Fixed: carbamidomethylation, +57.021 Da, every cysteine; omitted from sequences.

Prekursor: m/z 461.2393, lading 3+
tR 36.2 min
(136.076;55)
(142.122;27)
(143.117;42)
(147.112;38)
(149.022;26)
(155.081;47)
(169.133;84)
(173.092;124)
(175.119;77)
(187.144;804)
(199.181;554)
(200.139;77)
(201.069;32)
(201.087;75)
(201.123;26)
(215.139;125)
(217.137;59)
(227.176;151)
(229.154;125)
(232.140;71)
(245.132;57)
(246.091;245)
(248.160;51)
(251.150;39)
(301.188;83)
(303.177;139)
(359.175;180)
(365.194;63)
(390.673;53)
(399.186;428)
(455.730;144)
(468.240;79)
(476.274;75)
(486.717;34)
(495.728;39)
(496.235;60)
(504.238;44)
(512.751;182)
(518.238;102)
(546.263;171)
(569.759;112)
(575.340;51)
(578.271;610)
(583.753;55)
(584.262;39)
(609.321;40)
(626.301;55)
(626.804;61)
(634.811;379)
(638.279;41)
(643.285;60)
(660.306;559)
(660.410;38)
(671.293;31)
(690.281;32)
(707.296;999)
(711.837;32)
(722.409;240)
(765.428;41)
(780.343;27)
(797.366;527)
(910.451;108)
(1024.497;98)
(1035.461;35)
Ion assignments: y1 at 175.119 | y2 at 232.140 | y3 at 303.177 | y5 at 546.263 | y6 at 660.306 | y7 at 797.366 | y7(2+) at 399.186 | y8 at 910.451 | y8(2+) at 455.730 | y9 at 1024.497 | y9(2+) at 512.751 | y10(2+) at 578.271 | y11(2+) at 634.811 | b2 at 227.176 | b6 at 722.409 | y6-NH3 at 643.285 | y7-NH3 at 780.343 | y7-NH3(2+) at 390.673 | y9-NH3(2+) at 504.238 | y10-NH3(2+) at 569.759 | y11-NH3(2+) at 626.301 | a2 at 199.181 | EA-CO internal at 173.092 | EA internal at 201.087 | LM-CO internal at 217.137 | LM internal at 245.132 | MN internal at 246.091 | LH internal at 251.150 | LMN internal at 359.175 | NLH internal at 365.194 | MNLH internal at 496.235 | y11-NH3(2+) 13C at 626.804
Rank 1: ILMNLHNNEAGR
Probability correct: 0.99
Modifications: none; Molecular formula: C57H96N20O18S; Explained intensity: 63%; Source protein: Protein Wnt-5a (Wnt5a, P22725); Species: Mus musculus; Neutral mass: 1380.696 Da; Order not fixed by the main ion series: N8-E9

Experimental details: Species of origin: Mus musculus. Protease used: trypsin. The spectra come from Q Exactive, and fragmentation was by HCD.